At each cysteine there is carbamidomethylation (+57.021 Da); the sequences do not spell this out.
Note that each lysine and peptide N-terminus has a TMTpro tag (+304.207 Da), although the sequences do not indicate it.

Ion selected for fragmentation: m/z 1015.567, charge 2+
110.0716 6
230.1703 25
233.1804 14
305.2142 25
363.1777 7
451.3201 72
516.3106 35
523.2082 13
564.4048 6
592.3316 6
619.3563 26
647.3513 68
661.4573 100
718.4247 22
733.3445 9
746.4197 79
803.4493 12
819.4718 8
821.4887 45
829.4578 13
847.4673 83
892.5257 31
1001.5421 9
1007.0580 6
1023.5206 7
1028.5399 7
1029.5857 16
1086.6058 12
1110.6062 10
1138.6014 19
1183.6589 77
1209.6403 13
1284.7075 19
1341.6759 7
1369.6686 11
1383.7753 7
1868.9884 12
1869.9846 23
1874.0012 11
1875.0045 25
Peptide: PNMVTPGHACPIK [99%]
Matched intensity: 85%; Bonds covered: 11 of 12; From protein: Fructose-bisphosphate aldolase C (ALDOC, P09972); Protein positions: 231-243; Protein's organism: Homo sapiens; Measured neutral mass: 2029.119 Da
What each peak is: 110.0716 is imm(H), 305.2142 is cleaved tag, 363.1777 is internal-PGHA, 451.3201 is y1+, 516.3106 is b2+, 523.2082 is internal-PGHAC, 564.4048 is y2+, 592.3316 is y8++, 619.3563 is a3+, 647.3513 is b3+, 661.4573 is y3+, 718.4247 is a4+, 746.4197 is b4+, 819.4718 is a5+, 821.4887 is y4+, 829.4578 is b5-H2O+, 847.4673 is b5+, 892.5257 is y5+, 1001.5421 is b7+, 1007.0580 is p-NH3++, 1029.5857 is y6+, 1086.6058 is y7+, 1110.6062 is a8+, 1138.6014 is b8+, 1183.6589 is y8+, 1209.6403 is b9+, 1284.7075 is y9+, 1341.6759 is a10+, 1369.6686 is b10+, 1383.7753 is y10+

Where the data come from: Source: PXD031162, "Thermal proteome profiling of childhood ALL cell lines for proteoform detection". Sample organism: Homo sapiens. Sample details: material: cells; health: childhood B cell precursor acute lymphoblastic leukemia; extract: soluble protein after heat treatment; fraction: 56. Proteolysis: trypsin. Spectra from Q Exactive HF, fragmentation method HCD.